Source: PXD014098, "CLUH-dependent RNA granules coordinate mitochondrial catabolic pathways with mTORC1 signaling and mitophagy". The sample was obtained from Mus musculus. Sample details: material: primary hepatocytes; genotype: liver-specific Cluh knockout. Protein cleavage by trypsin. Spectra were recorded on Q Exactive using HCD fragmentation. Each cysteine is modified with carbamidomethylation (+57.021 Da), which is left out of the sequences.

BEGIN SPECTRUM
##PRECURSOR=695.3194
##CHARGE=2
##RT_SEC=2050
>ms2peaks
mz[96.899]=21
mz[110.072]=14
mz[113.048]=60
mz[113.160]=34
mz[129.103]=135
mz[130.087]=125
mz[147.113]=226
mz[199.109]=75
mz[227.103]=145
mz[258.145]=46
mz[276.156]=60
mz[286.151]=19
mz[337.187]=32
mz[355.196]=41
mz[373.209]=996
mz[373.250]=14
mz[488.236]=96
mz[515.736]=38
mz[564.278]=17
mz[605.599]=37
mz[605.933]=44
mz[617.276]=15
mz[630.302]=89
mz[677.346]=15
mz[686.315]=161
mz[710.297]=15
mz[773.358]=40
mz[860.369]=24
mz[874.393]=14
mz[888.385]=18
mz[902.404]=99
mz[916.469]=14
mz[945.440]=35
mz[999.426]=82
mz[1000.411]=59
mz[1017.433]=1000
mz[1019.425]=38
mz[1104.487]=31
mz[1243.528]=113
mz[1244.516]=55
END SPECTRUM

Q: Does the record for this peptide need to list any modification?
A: No, none.

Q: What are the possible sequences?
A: ERIMNEEDPEK
Confidence: 0.99

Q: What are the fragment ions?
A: 147.113 = y1 | 276.156 = y2 | 373.209 = y3 | 488.236 = y4 | 617.276 = y5 | 860.369 = y7 | 1104.487 = y9 | 286.151 = b2 | 773.358 = b6 | 902.404 = b7 | 1017.433 = b8 | 1243.528 = b10 | 129.103 = y1-H2O | 130.087 = y1-NH3 | 258.145 = y2-H2O | 355.196 = y3-H2O | 999.426 = b8-H2O | 1000.411 = b8-NH3 | 686.315 = prec-H2O^2 | 199.109 = int. PE-CO | 227.103 = int. PE

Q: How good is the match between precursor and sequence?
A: The m/z should be 695.3194 in theory, so the error is 0.0 ppm.